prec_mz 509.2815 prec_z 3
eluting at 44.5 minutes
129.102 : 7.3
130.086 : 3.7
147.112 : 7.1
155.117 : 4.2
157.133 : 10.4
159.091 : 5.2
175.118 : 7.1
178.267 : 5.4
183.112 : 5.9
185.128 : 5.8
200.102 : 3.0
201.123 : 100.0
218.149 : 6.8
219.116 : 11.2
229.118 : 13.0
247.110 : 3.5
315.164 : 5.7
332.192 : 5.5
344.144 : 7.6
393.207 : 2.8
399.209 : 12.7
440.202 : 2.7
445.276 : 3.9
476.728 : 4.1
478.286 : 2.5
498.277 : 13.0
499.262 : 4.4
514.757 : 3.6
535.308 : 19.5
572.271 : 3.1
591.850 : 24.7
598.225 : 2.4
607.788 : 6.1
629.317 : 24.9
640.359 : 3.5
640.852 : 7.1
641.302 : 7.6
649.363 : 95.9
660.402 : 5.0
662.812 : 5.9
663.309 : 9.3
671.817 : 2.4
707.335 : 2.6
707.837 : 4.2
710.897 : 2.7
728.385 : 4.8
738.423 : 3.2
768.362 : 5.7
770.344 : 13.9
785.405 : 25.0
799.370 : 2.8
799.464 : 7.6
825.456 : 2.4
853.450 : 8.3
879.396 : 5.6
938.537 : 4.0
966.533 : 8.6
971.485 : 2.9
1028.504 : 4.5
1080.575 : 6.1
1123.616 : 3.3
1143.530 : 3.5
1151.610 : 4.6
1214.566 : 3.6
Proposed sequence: DLDINRPGTVLNAK (0.99)
Mods: none
Molecular formula: C65H112N20O22
Theoretical neutral mass: 1524.8260 Da
Precursor error: -2.2 ppm
Explained intensity: 54%
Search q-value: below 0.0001
Residues whose order the peaks leave open: D1-L2, P7-V10
Peaks accounted for: 147.112 y1; 218.149 y2; 332.192 y3; 445.276 y4; 799.464 y8; 478.286 y9(2+); 535.308 y10(2+); 591.850 y11(2+); 649.363 y12(2+); 229.118 b2; 344.144 b3; 129.102 y1-H2O; 130.086 y1-NH3; 315.164 y3-NH3; 938.537 y9-NH3; 640.359 y12-H2O(2+); 640.852 y12-NH3(2+); 201.123 a2; 499.262 internal-DINR

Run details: Sample conditions: organism: Papio (baboon). Proteins were subjected to digestion with trypsin. Measured on Orbitrap Fusion Lumos (HCD).